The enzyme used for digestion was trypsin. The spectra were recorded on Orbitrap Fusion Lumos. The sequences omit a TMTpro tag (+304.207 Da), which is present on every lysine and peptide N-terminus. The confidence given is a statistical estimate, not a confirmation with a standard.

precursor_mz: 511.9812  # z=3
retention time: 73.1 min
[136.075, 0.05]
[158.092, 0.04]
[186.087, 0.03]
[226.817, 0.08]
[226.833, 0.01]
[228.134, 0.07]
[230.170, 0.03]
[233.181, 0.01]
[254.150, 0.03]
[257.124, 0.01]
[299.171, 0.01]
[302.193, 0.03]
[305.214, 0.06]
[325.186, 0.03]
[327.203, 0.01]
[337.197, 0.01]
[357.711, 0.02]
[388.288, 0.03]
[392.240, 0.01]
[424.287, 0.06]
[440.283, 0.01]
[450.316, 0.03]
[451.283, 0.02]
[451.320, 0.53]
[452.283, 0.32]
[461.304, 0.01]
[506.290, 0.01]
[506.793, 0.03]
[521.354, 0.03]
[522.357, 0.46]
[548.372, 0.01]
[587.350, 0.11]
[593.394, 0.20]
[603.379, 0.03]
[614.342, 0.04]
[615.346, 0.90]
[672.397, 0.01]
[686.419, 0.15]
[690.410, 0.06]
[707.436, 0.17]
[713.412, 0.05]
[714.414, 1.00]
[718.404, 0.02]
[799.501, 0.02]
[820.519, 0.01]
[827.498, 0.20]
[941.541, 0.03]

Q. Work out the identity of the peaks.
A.
m/z 451.32: y1
m/z 522.36: y2
m/z 593.39: y3
m/z 707.44: y4
m/z 820.52: y5
m/z 452.28: b1
m/z 615.35: b2
m/z 714.41: b3
m/z 827.50: b4
m/z 941.54: b5
m/z 690.41: y4-NH3
m/z 424.29: a1
m/z 587.35: a2
m/z 686.42: a3
m/z 799.50: a4
m/z 158.09: internal NA-CO
m/z 186.09: internal NA
m/z 228.13: internal IN
m/z 257.12: internal NAA
m/z 299.17: internal INA
m/z 327.20: internal VIN
m/z 136.08: immonium Y
m/z 305.21: whole tag

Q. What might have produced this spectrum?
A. FYVINAAK
P(correct): 99%
Next best: none in contention

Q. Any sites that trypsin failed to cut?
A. No site was missed.

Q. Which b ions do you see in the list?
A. b1, b2, b3, b4 and b5.